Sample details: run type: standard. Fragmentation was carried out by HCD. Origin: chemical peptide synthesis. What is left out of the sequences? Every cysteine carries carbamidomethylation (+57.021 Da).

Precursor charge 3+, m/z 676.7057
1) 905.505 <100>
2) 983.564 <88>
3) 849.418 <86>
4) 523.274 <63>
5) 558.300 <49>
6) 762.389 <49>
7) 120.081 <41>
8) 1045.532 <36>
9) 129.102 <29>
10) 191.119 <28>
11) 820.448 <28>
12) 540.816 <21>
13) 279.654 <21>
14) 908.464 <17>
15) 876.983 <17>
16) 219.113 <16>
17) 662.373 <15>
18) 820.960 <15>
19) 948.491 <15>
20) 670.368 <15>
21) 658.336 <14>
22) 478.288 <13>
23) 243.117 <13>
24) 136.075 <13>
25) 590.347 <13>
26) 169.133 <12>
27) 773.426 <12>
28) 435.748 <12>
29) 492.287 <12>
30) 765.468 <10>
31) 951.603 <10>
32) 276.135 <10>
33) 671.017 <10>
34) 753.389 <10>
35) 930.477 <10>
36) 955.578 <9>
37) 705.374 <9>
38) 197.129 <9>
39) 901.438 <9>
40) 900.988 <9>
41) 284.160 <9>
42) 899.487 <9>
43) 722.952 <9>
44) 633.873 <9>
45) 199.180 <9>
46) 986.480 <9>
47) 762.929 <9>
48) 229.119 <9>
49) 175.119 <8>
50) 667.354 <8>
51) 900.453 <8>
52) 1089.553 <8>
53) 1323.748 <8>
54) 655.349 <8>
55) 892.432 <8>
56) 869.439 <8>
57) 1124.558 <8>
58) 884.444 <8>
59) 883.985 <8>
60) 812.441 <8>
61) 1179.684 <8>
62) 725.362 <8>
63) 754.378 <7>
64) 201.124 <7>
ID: AFGLDRLPLPVSGFPQASR (prob. 99%)
Intensity explained: 74%; Cleavages seen: 14 of 18
Peak assignments: 120.081 immonium F; 169.133 int(PV-CO); 175.119 y1; 191.119 a2; 197.129 int(PV); 201.124 int(LD-CO); 219.113 b2; 229.119 int(LD); 276.135 b3; 279.654 y5 2+; 284.160 int(PVS); 435.748 b8 2+; 492.287 b9 2+; 523.274 y10 2+; 540.816 b10 2+; 558.300 y5; 590.347 b11 2+; 633.873 b12 2+; 662.373 b13 2+; 671.017 p-NH3 3+; 705.374 y6; 762.389 y7; 762.929 y14 2+; 773.426 b7; 820.448 y15 2+; 849.418 y8; 876.983 y16 2+; 883.985 b17 2+; 905.505 y17 2+; 930.477 y9-H2O; 948.491 y9; 955.578 a9; 983.564 b9; 1045.532 y10; 1179.684 b11; 1323.748 b13